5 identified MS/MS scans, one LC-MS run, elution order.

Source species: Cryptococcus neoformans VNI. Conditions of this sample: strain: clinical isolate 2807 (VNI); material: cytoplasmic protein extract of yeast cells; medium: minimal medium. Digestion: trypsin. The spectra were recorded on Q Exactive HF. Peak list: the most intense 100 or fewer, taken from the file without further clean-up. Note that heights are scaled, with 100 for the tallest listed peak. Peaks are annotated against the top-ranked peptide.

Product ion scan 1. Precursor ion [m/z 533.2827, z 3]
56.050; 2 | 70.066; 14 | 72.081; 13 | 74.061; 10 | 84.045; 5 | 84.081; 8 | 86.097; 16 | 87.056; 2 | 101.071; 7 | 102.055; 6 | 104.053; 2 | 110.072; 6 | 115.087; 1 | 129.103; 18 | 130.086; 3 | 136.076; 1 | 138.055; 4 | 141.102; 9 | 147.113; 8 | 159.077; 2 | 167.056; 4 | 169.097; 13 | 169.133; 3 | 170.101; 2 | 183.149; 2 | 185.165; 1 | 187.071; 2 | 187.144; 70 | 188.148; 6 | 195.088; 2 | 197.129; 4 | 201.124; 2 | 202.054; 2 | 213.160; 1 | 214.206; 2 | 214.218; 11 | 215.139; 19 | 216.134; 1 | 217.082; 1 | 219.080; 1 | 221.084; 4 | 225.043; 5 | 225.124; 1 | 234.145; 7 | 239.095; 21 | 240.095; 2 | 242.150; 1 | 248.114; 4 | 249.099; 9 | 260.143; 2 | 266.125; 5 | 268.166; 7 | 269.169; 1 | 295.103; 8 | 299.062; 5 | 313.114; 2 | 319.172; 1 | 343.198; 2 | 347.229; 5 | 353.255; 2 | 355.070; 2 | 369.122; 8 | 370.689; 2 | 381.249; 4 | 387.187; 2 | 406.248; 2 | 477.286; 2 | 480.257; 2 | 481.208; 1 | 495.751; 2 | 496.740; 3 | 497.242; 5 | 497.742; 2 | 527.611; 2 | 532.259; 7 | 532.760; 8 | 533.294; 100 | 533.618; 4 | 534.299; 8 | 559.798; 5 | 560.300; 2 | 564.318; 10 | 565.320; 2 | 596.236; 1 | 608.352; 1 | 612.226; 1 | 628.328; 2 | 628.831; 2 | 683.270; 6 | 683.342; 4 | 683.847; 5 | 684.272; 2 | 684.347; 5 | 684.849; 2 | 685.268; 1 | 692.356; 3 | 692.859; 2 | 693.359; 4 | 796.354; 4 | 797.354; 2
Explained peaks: 147.113 (y1), 74.061 (y1 2+), 406.248 (y3), 477.286 (y4), 564.318 (y5), 693.359 (y6), 559.798 (y10 2+), 628.328 (y11 2+), 692.356 (y12 2+), 215.139 (b2), 343.198 (b3), 480.257 (b4), 129.103 (y1-H2O), 130.086 (y1-NH3), 683.847 (y12-NH3 2+), 197.129 (b2-H2O), 187.144 (a2), 527.611 (prec-NH3 3+), 159.077 (int SA), 217.082 (int ES), 242.150 (int IQ), 260.143 (int MK), 266.125 (int QH), 70.066 (P immonium), 84.045 (E-H2O immonium), 84.081 (K-NH3 immonium), 86.097 (L/I immonium), 87.056 (N immonium), 101.071 (Q immonium), 102.055 (E immonium), 104.053 (M immonium), 110.072 (H immonium), 188.148 (a2 isotope), 560.300 (y10 2+ isotope), 565.320 (y5 isotope), 628.831 (y11 2+ isotope), 684.347 (y12-NH3 2+ isotope), 684.849 (y12-NH3 2+ 2nd isotope), 692.859 (y12 2+ isotope)
Suggested sequence: TIQHPLNTESAMKK [99%]
Bond coverage: 8 of 13; Protein: Large subunit ribosomal protein L23 (CNAG_03053, J9VGW3); Order not shown by the fragments: T1-I2, P5-T8, M12-K13

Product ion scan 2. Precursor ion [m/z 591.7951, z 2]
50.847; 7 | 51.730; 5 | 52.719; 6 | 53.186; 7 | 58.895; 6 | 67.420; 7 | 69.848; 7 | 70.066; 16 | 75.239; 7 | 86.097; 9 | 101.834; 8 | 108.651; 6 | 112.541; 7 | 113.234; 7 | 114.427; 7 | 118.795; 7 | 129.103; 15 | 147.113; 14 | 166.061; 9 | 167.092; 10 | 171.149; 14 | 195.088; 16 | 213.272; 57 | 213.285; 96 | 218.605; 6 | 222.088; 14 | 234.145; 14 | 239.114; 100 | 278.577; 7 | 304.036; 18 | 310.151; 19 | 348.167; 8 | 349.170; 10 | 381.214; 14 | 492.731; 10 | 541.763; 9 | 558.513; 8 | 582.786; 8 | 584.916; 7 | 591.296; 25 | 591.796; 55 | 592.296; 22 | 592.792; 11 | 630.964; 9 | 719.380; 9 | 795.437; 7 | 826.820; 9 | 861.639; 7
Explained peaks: 147.113 (y1), 234.145 (y2), 381.214 (y3), 239.114 (b2), 310.151 (b3), 129.103 (y1-H2O), 582.786 (prec-H2O 2+), 591.796 (prec 2+), 592.296 (prec 2+ isotope), 592.792 (prec 2+ 2nd isotope)
Suggested sequence: THATVYEFSK [99%]
Bond coverage: 5 of 9; Protein: assimilatory sulfite reductase (NADPH) (CNAG_05070, J9VNZ3); Order not shown by the fragments: T1-H2, T4-E7

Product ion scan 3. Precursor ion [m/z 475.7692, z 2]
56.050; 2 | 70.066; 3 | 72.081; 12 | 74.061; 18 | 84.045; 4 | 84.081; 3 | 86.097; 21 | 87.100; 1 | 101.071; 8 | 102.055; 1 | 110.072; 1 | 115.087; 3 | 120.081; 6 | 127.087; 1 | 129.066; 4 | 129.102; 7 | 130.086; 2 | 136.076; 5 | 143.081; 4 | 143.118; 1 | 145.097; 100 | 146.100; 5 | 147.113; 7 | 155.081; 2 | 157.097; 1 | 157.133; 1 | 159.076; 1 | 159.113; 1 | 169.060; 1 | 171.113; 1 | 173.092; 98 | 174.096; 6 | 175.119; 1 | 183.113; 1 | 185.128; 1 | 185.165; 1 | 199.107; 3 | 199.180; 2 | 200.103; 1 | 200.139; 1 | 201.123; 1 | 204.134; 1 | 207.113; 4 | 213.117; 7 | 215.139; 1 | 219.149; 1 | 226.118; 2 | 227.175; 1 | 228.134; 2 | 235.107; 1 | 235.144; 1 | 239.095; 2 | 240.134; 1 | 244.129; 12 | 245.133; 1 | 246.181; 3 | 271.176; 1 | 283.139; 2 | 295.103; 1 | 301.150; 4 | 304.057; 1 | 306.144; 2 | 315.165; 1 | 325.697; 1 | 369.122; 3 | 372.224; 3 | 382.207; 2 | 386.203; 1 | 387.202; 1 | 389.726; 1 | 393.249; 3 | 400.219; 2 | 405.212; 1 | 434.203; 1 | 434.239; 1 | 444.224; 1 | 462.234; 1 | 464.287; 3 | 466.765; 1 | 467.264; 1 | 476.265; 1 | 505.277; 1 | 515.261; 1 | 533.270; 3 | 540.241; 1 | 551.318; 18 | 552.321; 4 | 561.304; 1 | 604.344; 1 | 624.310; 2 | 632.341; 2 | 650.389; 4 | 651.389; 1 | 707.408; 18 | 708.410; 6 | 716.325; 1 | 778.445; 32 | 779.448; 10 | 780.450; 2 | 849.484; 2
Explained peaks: 147.113 (y1), 246.181 (y2), 393.249 (y3), 464.287 (y4), 551.318 (y5), 650.389 (y6), 325.697 (y6 2+), 707.408 (y7), 778.445 (y8), 389.726 (y8 2+), 849.484 (y9), 173.092 (b2), 244.129 (b3), 301.150 (b4), 400.219 (b5), 129.102 (y1-H2O), 130.086 (y1-NH3), 155.081 (b2-H2O), 226.118 (b3-H2O), 283.139 (b4-H2O), 382.207 (b5-H2O), 74.061 (a1), 145.097 (a2), 372.224 (a5), 466.765 (prec-H2O 2+), 101.071 (int AG-CO), 115.087 (int AA-CO), 129.066 (int AG), 143.081 (int AA), 157.097 (int GV), 159.076 (int SA), 200.103 (int AAG), 228.134 (int AGV), 306.144 (int SAF), 315.165 (int AGVS), 405.212 (int VSAF), 72.081 (V immonium), 84.081 (K-NH3 immonium), 120.081 (F immonium), 146.100 (a2 isotope), 174.096 (b2 isotope), 245.133 (b3 isotope), 467.264 (prec-H2O 2+ isotope), 552.321 (y5 isotope), 651.389 (y6 isotope), 708.410 (y7 isotope), 779.448 (y8 isotope), 780.450 (y8 2nd isotope)
Suggested sequence: TAAGVSAFVK [99%]
Bond coverage: 9 of 9; Protein: cytochrome-b5 reductase (CNAG_05462, J9VWT4); Order not shown by the fragments: none

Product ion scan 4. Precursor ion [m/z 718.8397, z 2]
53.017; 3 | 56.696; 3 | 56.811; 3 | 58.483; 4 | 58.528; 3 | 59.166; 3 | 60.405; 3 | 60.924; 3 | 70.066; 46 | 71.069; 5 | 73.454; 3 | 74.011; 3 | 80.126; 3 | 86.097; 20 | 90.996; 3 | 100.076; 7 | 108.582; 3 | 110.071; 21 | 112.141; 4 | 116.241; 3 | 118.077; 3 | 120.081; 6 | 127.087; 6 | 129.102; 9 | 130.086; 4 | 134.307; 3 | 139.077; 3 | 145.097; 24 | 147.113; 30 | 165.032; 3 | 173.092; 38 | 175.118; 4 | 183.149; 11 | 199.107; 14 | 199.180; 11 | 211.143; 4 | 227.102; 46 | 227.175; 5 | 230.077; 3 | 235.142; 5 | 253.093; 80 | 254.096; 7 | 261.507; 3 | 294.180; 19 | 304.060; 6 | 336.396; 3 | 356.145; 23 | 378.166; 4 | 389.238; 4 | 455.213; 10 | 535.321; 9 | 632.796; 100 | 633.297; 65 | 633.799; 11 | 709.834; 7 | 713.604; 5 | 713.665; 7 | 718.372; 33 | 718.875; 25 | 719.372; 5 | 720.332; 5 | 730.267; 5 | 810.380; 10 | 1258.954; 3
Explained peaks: 147.113 (y1), 294.180 (y2), 535.321 (y4), 810.380 (y6), 632.796 (y10 2+), 173.092 (b2), 129.102 (y1-H2O), 130.086 (y1-NH3), 145.097 (a2), 709.834 (prec-H2O 2+), 199.107 (int TP), 227.102 (int PE), 356.145 (int PEE), 455.213 (int PEEV), 730.267 (int PEEVC(+57.02)D), 70.066 (P immonium), 86.097 (L/I immonium), 120.081 (F immonium), 71.069 (P immonium isotope), 633.297 (y10 2+ isotope), 633.799 (y10 2+ 2nd isotope)
Suggested sequence: ATPEEVC(+57.02)DQIFK [90%]
Bond coverage: 5 of 11; Protein: Small subunit ribosomal protein S13e (CNAG_01153, J9VKK2); Order not shown by the fragments: A1-T2, P3-V6, C7-D8, Q9-I10

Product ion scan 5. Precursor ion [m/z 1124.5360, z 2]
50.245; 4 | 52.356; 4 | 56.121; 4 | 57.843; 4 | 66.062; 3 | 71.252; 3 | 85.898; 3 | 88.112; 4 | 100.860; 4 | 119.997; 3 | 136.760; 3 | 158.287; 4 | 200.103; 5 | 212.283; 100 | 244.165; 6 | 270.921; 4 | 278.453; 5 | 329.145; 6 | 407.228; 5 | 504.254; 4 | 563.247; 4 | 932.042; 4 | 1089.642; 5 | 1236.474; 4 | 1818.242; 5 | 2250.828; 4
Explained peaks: 244.165 (y2), 407.228 (y3), 200.103 (b2), 329.145 (b3), 563.247 (b5)
Suggested sequence: QAEYAATIASLVDTDYEYPK [90%]
Bond coverage: 5 of 19; Protein: Alpha-mannosidase (CNAG_00696, J9VMA8); Order not shown by the fragments: Q1-A2, Y4-A5, A6-E17, P19-K20